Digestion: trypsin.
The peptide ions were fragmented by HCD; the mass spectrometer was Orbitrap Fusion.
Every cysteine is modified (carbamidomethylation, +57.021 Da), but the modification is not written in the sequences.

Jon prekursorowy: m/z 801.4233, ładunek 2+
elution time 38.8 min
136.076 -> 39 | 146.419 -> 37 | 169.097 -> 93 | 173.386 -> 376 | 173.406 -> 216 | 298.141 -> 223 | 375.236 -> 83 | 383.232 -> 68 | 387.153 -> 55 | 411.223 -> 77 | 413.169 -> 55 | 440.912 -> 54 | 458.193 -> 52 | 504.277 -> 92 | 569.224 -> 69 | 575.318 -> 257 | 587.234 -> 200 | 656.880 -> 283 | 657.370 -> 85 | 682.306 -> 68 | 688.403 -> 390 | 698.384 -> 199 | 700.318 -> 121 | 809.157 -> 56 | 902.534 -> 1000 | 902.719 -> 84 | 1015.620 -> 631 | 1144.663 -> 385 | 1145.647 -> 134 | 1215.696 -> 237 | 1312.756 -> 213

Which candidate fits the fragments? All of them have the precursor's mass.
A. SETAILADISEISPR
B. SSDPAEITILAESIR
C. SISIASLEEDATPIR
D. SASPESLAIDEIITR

(B)
Compare the matched b and y ions: 0 for A, 14 for B, 0 for C and 0 for D.

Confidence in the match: firm, 99%
Explained peaks:
169.097,int. PA
298.141,int. PAE
375.236,y3
387.153,b4
411.223,int. PAEI
413.169,int. DPAE
458.193,b5
504.277,y4
569.224,b6-H2O
575.318,y5
587.234,b6
656.880,y12 2+
682.306,b7-H2O
688.403,y6
700.318,b7
902.534,y8
1015.620,y9
1144.663,y10
1215.696,y11
1312.756,y12